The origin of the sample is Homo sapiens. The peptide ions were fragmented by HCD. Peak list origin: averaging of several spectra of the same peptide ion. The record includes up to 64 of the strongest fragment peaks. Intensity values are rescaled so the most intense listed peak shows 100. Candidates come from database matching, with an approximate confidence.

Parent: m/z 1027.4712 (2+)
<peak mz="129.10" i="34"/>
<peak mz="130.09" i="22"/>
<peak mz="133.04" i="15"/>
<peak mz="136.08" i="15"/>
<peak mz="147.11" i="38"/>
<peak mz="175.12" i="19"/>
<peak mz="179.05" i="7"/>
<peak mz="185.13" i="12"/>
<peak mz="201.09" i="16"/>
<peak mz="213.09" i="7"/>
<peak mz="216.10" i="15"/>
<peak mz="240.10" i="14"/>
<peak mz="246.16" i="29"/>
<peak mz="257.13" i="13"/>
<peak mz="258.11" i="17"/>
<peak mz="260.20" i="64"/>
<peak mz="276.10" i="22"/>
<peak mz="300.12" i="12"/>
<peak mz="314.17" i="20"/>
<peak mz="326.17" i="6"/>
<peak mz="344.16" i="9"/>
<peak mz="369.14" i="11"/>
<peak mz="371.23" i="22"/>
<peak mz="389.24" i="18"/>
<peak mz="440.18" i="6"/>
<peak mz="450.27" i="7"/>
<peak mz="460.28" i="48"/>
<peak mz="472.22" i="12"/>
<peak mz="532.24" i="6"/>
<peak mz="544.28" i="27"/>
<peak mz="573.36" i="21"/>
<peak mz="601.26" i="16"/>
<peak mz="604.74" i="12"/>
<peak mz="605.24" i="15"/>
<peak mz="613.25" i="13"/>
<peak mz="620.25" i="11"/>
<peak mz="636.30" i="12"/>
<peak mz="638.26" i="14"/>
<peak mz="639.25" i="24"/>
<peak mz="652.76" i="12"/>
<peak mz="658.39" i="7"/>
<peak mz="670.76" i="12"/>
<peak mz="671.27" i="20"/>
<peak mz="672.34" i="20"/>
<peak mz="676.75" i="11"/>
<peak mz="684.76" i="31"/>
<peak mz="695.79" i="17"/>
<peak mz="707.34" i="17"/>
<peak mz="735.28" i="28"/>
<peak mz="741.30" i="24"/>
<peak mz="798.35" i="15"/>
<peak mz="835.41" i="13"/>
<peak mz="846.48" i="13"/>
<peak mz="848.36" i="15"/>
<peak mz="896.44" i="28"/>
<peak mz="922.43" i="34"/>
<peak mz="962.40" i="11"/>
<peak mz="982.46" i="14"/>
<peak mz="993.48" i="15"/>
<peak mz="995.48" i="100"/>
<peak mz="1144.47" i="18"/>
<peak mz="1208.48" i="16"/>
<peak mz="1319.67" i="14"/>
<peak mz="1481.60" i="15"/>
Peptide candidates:
  M[+15.9949]DNSRDLNMDC[+57.0215]IIAEIK (confidence 99%)
Molecular formula: C82H140N24O31S3
Monoisotopic mass: 2052.9278 Da
Share of listed intensity explained: 55%
Bonds covered: 12 of 16
From protein: Keratin, type II cuticular Hb5 (KRT85, P78386)
Species: Homo sapiens
Fragment assignments: 129.10 = y1-H2O, 130.09 = y1-NH3, 133.04 = immonium C(cam), 147.11 = y1, 260.20 = y2, 314.17 = internal IAE, 371.23 = y3-H2O, 389.24 = y3, 460.28 = y4, 573.36 = y5, 604.74 = b10++, 605.24 = b10++ iso1, 620.25 = b5, 671.27 = b6-CH4SO, 684.76 = b11++, 735.28 = b6, 741.30 = b12++, 846.48 = y7, 848.36 = b7, 896.44 = y15++, 962.40 = b8, 995.48 = precursor-CH4SO++, 1144.47 = b10-CH4SO, 1208.48 = b10, 1319.67 = y11, 1481.60 = b12